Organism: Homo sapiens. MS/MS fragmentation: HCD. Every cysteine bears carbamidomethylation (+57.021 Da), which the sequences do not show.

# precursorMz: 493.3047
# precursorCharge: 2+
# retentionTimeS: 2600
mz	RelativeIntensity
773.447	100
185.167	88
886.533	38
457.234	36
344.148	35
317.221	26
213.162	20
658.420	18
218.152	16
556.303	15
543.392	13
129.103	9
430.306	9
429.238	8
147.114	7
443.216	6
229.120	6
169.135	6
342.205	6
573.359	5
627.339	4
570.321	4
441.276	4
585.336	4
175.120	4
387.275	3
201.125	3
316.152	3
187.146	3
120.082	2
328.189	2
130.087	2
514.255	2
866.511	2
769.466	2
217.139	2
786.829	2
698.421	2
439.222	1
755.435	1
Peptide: VLDDLIVAK, very strong, 99%
Modifications: none
Elemental formula: C45H80N10O14
Calculated mass: 984.5855 Da
Error: +9.4 ppm
Species: Homo sapiens
Annotation: 129.103 y1-H2O | 130.087 y1-NH3 | 147.114 y1 | 185.167 a2 | 201.125 y2-NH3 | 213.162 b2 | 218.152 y2 | 229.120 int(LD) | 317.221 y3 | 328.189 b3 | 342.205 int(DLI) | 344.148 int(LDD) | 430.306 y4 | 441.276 int(DLIV) | 443.216 b4 | 457.234 int(LDDL) | 543.392 y5 | 556.303 b5 | 658.420 y6 | 755.435 y7-H2O | 773.447 y7 | 886.533 y8